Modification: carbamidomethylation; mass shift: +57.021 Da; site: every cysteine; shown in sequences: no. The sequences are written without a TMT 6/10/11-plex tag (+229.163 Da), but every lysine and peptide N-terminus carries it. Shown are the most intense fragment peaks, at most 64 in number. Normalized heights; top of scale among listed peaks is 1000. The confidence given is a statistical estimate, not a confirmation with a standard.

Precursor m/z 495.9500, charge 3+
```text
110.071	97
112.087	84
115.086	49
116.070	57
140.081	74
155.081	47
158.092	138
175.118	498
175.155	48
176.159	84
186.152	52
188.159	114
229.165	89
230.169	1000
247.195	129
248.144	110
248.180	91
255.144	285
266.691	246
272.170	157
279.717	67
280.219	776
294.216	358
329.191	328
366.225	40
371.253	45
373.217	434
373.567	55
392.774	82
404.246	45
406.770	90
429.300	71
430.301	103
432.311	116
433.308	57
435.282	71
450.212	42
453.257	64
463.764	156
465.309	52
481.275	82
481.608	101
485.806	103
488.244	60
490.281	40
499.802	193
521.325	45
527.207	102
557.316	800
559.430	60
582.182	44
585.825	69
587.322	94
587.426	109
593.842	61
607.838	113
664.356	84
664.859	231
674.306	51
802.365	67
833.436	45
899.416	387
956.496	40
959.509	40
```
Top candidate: KPGAGEDTPR (high)
PTMs: only the fixed ones
Molecular formula: C58[13C]8H110N16[15N]2O20
Calculated mass: 1484.8353 Da
Precursor mass error: -4.8 ppm
Share of listed intensity explained: 55%
Backbone bonds with an ion: 9 of 9
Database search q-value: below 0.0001
Protein match: Cyclin-G-associated kinase (Gak, Q99KY4)
Organism: Mus musculus
Neutral mass: 1484.828 Da
Order not shown by the fragments: none
Fragment assignments:
```text
110.071	97 (?)
112.087	84 (Imm-R-NH3)
115.086	49 (?)
116.070	57 (?)
140.081	74 (?)
155.081	47 (int. PG)
158.092	138 (y1-NH3)
175.118	498 (y1)
175.155	48 (?)
176.159	84 (?)
186.152	52 (?)
188.159	114 (?)
229.165	89 (?)
230.169	1000 (cleaved tag)
247.195	129 (?)
248.144	110 (?)
248.180	91 (?)
255.144	285 (y2-NH3)
266.691	246 (?)
272.170	157 (y2)
279.717	67 (?)
280.219	776 (?)
294.216	358 (b1 2+)
329.191	328 (?)
366.225	40 (?)
371.253	45 (b3 2+)
373.217	434 (y3)
373.567	55 (?)
392.774	82 (?)
404.246	45 (?)
406.770	90 (b4 2+)
429.300	71 (?)
430.301	103 (?)
432.311	116 (?)
433.308	57 (?)
435.282	71 (b5 2+)
450.212	42 (y9 2+)
453.257	64 (?)
463.764	156 (?)
465.309	52 (?)
481.275	82 (?)
481.608	101 (?)
485.806	103 (?)
488.244	60 (y4)
490.281	40 (?)
499.802	193 (b6 2+)
521.325	45 (?)
527.207	102 (int. PGAGED)
557.316	800 (b7 2+)
559.430	60 (a1)
582.182	44 (?)
585.825	69 (?)
587.322	94 (?)
587.426	109 (b1)
593.842	61 (?)
607.838	113 (b8 2+)
664.356	84 (?)
664.859	231 (?)
674.306	51 (y6)
802.365	67 (y8)
833.436	45 (?)
899.416	387 (y9)
956.496	40 (?)
959.509	40 (?)
```

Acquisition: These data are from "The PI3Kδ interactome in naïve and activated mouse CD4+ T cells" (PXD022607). The specimen is from Mus musculus. Digestion of the proteins employed trypsin. Instrument: Q Exactive Plus (fragmentation by HCD).